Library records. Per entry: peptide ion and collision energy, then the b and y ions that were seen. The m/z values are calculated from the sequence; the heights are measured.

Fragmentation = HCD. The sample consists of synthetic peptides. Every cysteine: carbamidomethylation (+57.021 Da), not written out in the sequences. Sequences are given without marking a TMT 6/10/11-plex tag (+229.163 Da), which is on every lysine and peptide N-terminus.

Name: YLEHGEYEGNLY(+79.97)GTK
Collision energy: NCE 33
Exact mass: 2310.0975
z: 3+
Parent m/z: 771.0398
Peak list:
  (376.276, 29) "y1"
  (386.713, 20) "b4²⁺"
  (393.234, 4) "b1"
  (415.224, 30) "b5²⁺"
  (445.733, 16) "y5²⁺"
  (477.323, 16) "y2"
  (479.745, 100) "b6²⁺"
  (502.754, 2) "y6²⁺"
  (506.318, 7) "b2"
  (531.265, 3) "y7²⁺"
  (534.345, 84) "y3"
  (561.277, 43) "b7²⁺"
  (625.798, 51) "b8²⁺"
  (635.360, 32) "b3"
  (654.309, 34) "b9²⁺"
  (677.318, 2) "y9²⁺"
  (711.330, 67) "b10²⁺"
  (767.872, 24) "b11²⁺"
  (772.419, 23) "b4"
  (777.375, 66) "y4"
  (829.441, 7) "b5"
  (838.880, 2) "y12²⁺"
  (889.387, 7) "b12²⁺"
  (890.459, 19) "y5"
  (958.483, 16) "b6"
  (1004.502, 7) "y6"
  (1061.523, 22) "y7"
  (1121.547, 5) "b7"
  (1190.566, 2) "y8"
  (1250.589, 7) "b8"
  (1307.611, 3) "b9"
  (1353.629, 4) "y9"
  (1421.653, 4) "b10"

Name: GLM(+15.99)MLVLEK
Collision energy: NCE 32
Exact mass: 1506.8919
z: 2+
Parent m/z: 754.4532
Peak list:
  (287.192, 27) "b1"
  (376.276, 100) "y1"
  (400.276, 56) "b2"
  (505.318, 53) "y2"
  (547.311, 21) "b3"
  (618.402, 88) "y3"
  (678.352, 9) "b4"
  (717.471, 66) "y4"
  (791.436, 31) "b5"
  (830.555, 37) "y5"
  (890.504, 36) "b6"
  (961.595, 30) "y6"
  (1003.588, 19) "b7"
  (1108.631, 8) "y7"
  (1132.631, 22) "b8"
  (1221.715, 4) "y8"

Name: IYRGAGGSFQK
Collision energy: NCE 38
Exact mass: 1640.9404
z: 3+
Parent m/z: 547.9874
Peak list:
  (252.671, 6) "y2²⁺"
  (326.205, 8) "y3²⁺"
  (331.713, 19) "b3²⁺"
  (343.254, 17) "b1"
  (360.224, 3) "b4²⁺"
  (376.276, 100) "y1"
  (424.253, 6) "b6²⁺"
  (452.764, 14) "b7²⁺"
  (496.280, 24) "b8²⁺"
  (504.334, 81) "y2"
  (506.318, 9) "b2"
  (569.814, 11) "b9²⁺"
  (633.843, 36) "b10²⁺"
  (650.354, 14) "y10²⁺"
  (651.403, 38) "y3"
  (738.435, 13) "y4"
  (795.456, 8) "y5"
  (847.499, 4) "b6"
  (852.478, 13) "y6"
  (904.520, 3) "b7"
  (923.515, 3) "y7"
  (980.536, 11) "y8"
  (991.552, 6) "b8"
  (1138.621, 4) "b9"
  (1266.679, 5) "b10"

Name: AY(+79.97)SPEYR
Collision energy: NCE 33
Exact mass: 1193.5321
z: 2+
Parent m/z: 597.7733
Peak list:
  (175.119, 82) "y1"
  (301.207, 16) "b1"
  (338.182, 94) "y2"
  (544.237, 14) "b2"
  (564.278, 16) "y4"
  (631.269, 30) "b3"
  (651.310, 5) "y5"
  (857.364, 100) "b5"
  (894.339, 7) "y6"
  (1020.428, 38) "b6"

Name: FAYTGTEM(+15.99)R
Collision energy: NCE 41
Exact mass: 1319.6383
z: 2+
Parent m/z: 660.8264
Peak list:
  (175.119, 91) "y1"
  (322.154, 10) "y2"
  (377.239, 94) "b1"
  (448.276, 100) "b2"
  (611.339, 70) "b3"
  (712.387, 34) "b4"
  (769.408, 40) "b5"
  (870.456, 27) "b6"
  (999.498, 17) "b7"

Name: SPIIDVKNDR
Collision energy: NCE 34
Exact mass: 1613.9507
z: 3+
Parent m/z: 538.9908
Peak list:
  (175.119, 40) "y1"
  (290.146, 1) "y2"
  (317.202, 20) "b1"
  (381.227, 1) "y4²⁺"
  (430.761, 100) "y5²⁺"
  (488.275, 3) "y6²⁺"
  (527.339, 11) "b3"
  (544.817, 2) "y7²⁺"
  (606.392, 6) "b7²⁺"
  (640.423, 2) "b4"
  (649.885, 20) "y9²⁺"
  (663.413, 2) "b8²⁺"
  (720.927, 27) "b9²⁺"
  (755.450, 20) "b5"

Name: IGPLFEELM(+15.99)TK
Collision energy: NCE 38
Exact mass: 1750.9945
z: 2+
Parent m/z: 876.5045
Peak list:
  (343.254, 100) "b1"
  (376.276, 82) "y1"
  (400.276, 56) "b2"
  (477.323, 39) "y2"
  (497.328, 4) "b3"
  (610.413, 30) "b4"
  (624.359, 9) "y3"
  (737.443, 6) "y4"
  (757.481, 16) "b5"
  (866.485, 5) "y5"
  (886.524, 20) "b6"
  (995.528, 3) "y6"
  (1015.566, 26) "b7"
  (1128.650, 11) "b8"
  (1409.755, 3) "y10"

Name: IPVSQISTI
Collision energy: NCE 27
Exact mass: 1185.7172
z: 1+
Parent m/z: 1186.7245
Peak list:
  (343.254, 96) "b1"
  (433.266, 1) "y4"
  (440.307, 4) "b2"
  (539.375, 37) "b3"
  (561.324, 3) "y5"
  (626.407, 20) "b4"
  (648.356, 4) "y6"
  (754.466, 49) "b5"
  (844.477, 100) "y8"
  (867.550, 72) "b6"
  (954.582, 28) "b7"
  (1055.630, 26) "b8"